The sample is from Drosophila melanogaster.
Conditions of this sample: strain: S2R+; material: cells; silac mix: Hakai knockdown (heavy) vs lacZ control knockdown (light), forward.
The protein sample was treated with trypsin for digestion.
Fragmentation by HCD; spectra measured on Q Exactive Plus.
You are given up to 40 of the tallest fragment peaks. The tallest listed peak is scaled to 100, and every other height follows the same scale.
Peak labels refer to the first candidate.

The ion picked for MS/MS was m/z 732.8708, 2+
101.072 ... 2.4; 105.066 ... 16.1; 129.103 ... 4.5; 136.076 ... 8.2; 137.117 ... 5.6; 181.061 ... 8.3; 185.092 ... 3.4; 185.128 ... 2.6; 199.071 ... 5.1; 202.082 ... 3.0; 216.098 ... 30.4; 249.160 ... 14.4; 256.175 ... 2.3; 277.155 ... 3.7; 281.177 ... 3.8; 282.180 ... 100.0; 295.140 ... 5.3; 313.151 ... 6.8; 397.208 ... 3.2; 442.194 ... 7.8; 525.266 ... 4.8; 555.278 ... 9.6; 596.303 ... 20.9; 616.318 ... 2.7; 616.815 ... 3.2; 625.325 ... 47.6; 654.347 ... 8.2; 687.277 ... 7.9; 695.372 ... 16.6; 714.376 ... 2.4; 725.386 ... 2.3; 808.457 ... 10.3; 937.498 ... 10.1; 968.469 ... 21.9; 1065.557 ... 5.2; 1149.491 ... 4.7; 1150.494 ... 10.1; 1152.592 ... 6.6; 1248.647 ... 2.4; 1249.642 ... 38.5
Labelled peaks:
185.128,y1
282.180,y2
397.208,y3
525.266,y4
596.303,y5
695.372,y6
808.457,y7
937.498,y8
1065.557,y9
1152.592,y10
1249.642,y11
625.325,y11(2+)
216.098,b2
313.151,b3
616.318,y11-H2O(2+)
616.815,y11-NH3(2+)
199.071,b2-NH3
295.140,b3-H2O
185.092,int(PS)
442.194,int(PSQE)
555.278,int(PSQEL)
654.347,int(PSQELV)
101.072,immonium Q
Matches:
1. SQPSQELVAQDPR(+10): confident, 99%
Calculated mass: 1463.7244 Da
Matched intensity: 74%
Protein: DREAM (Strica, Q7KHK9)
Species: Drosophila melanogaster